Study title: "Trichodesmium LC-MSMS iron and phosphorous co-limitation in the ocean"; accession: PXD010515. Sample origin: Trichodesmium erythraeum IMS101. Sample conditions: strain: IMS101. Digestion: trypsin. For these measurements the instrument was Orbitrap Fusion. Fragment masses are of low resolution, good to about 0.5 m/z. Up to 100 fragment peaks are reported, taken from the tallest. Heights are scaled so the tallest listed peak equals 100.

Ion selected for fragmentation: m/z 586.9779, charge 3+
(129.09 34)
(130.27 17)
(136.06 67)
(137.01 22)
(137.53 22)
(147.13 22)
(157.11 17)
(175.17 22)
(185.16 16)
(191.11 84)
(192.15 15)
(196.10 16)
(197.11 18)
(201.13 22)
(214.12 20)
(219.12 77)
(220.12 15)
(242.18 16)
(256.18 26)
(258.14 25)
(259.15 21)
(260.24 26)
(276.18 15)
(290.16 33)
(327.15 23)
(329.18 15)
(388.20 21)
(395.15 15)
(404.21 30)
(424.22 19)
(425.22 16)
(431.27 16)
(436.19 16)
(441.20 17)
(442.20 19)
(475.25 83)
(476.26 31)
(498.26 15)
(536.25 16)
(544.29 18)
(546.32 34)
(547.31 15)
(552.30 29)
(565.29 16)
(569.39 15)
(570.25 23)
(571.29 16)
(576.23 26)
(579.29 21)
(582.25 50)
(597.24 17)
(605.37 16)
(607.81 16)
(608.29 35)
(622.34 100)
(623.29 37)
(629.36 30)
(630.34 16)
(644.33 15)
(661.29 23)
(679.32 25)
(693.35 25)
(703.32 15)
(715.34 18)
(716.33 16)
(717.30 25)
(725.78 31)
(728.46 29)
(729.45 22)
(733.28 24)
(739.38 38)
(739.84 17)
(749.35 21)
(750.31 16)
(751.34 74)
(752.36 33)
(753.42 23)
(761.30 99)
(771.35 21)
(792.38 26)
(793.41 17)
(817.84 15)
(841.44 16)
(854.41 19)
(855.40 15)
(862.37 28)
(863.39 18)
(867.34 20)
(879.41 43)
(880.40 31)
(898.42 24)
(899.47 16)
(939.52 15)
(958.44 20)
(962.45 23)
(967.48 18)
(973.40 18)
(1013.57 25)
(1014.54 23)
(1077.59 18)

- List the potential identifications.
  FAALAAHDGIVM[+15.9949]ASGALK
Confidence: very strong, 99%

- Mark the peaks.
  129.09  y1-H2O
147.13  y1
191.11  a2
201.13  b2-H2O
219.12  b2
242.18  y2-H2O
260.24  y2
290.16  b3
388.20  y4
475.25  y5
476.26  y5 13C
546.32  y6
547.31  y6 13C
608.29  y12 2+
693.35  y7
792.38  y8
793.41  y8 13C
854.41  b9
962.45  y10
967.48  b10
1077.59  y11

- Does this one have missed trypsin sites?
  No missed sites.

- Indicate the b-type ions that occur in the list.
  b2, b3, b9 and b10.

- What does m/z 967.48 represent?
  Ion b10 is the peak at m/z 967.48: the first 10 residues (FAALAAHDGI), charge 1+.

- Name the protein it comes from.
  Fumarate hydratase class II (fumC, Q116C7), residues 270 to 287.